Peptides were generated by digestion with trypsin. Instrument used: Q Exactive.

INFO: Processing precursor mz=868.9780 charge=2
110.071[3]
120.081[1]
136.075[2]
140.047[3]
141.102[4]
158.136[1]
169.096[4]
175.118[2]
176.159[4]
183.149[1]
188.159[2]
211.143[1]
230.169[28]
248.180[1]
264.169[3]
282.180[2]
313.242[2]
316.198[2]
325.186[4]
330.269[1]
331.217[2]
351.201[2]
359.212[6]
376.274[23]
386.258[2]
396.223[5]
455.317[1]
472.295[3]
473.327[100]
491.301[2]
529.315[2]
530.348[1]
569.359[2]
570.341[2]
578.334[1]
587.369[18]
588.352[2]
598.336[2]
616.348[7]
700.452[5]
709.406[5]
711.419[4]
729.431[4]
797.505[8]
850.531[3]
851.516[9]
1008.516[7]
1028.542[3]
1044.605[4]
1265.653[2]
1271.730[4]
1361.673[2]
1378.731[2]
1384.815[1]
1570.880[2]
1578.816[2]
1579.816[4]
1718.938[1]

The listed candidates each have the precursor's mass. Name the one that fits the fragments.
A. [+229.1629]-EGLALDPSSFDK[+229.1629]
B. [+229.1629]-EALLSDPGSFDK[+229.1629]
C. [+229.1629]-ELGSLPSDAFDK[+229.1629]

Which one? C, [+229.1629]-ELGSLPSDAFDK[+229.1629].

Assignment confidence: 99%
Identified fragments:
230.169  tag ion
376.274  y1
616.348  b4
1008.516  y7
359.212  b1
709.406  y4
729.431  b5
711.419  b5-H2O
1028.542  b8
472.295  b2
588.352  a4
331.217  a1
1361.673  b11
529.315  b3
491.301  y2
598.336  b4-H2O
1265.653  y10
1378.731  y11
120.081  imm(F)